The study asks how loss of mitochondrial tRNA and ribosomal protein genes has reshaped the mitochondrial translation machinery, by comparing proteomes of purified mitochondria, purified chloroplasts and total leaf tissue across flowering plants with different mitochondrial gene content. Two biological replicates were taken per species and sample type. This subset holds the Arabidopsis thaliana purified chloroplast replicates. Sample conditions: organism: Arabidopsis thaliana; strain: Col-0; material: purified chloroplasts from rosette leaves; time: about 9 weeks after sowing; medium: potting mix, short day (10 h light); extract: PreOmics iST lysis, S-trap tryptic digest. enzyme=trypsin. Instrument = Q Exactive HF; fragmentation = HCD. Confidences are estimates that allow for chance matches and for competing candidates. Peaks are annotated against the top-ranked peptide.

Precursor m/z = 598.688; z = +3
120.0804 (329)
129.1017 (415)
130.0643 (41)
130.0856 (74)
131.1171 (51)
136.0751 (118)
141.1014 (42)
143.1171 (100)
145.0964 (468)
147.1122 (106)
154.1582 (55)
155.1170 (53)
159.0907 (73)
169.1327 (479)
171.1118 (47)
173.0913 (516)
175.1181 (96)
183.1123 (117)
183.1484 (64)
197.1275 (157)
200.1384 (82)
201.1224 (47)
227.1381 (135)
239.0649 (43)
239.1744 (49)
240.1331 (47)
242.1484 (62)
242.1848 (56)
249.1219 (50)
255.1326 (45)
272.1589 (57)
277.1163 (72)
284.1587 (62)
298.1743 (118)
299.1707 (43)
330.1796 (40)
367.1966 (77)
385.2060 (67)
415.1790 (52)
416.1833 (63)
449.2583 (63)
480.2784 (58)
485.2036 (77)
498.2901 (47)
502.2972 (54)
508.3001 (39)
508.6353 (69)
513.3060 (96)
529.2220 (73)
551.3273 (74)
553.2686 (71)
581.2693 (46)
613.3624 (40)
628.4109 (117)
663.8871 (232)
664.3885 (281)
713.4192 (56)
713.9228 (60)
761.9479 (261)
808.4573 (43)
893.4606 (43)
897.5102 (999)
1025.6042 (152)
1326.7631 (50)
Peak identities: 143.1171: int(AV-CO), 145.0964: a2, 169.1327: int(VP-CO), 171.1118: int(AV), 173.0913: b2, 175.1181: y1, 183.1123: int(VT-H2O), 197.1275: int(VP), 201.1224: int(VT), 242.1848: int(LK), 272.1589: b3, 298.1743: int(PVT), 385.2060: int(PVTS), 449.2583: y8^2+, 498.2901: int(PVTSL), 508.3001: y14^3+, 508.6353: y14^3+ isotope, 513.3060: y9^2+, 613.3624: y11^2+, 628.4109: y5, 663.8871: y12^2+, 664.3885: y12^2+ isotope, 713.4192: y13^2+, 713.9228: y13^2+ isotope, 761.9479: y14^2+, 897.5102: y8, 1025.6042: y9, 1326.7631: y12
Top hit: TAVPVTSLKPGDQVLIR
Reliability: very high
Alternative assignments: none in contention
Mods: none
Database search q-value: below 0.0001
Residues whose order the peaks leave open: T1-A2, S7-L8, P10-D12, Q13-I16